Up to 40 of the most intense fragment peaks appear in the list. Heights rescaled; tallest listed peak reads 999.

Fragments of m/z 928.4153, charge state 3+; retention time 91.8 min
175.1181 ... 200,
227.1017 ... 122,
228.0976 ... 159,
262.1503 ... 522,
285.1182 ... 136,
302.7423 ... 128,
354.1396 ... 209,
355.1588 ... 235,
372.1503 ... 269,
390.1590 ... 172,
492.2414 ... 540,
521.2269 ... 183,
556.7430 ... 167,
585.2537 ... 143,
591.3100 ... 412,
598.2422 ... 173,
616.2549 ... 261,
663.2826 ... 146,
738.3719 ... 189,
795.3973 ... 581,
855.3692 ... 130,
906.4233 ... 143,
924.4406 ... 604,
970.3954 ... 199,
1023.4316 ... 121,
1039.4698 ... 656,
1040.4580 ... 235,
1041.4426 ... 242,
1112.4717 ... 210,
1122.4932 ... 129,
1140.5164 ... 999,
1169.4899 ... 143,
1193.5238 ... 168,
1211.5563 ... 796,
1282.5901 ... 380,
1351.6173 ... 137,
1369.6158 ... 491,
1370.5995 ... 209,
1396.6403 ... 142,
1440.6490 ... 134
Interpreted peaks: y1 +R 175.1181; y2 +S 262.1503; y4 +TE 492.2414; y5 +V 591.3100; y6 +F 738.3719; y7 +G 795.3973; y8 +E 924.4406; y9 +D 1039.4698; y10 +T 1140.5164; y11 +A 1211.5563; y12 +A 1282.5901; y13 +S 1369.6158; y14 +A 1440.6490; b5 390.1590; b7 +PE 616.2549; b10 +PAA 855.3692; b11 +D 970.3954; b12 +A 1041.4426; b13 +A 1112.4717; b14 +G 1169.4899; y8-H2O 906.4233; y10-H2O 1122.4932; y11-H2O 1193.5238; y13-H2O 1351.6173; b4-H2O 285.1182; b5-H2O 372.1503; b7-H2O 598.2422; b12-H2O 1023.4316; internal PE 227.1017; internal PAAD 355.1588
Match: AGSSSPEPAADAAGSSASAATDEGFVTESR
Confidence: almost certain
Other candidates: -
Mods: none
Molecular formula: C112H175N33O50
Precursor error: +2.7 ppm
Intensity explained: 85%
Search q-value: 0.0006
Protein match: Peptidase C19 ubiquitin carboxyl-terminal hydrolase domain-containing protein (CHLRE_16g670850v5, A0A2K3CUI0)
Residues: 929-958

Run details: The origin of the sample is Chlamydomonas reinhardtii. Sample conditions: material: cells; extract: N-terminal peptides enriched by strong cation exchange; mix: wild type (light label) and metacaspase mutant (heavy label). Protein digestion was performed with trypsin. Fragment spectra were generated by HCD and measured on Q Exactive HF.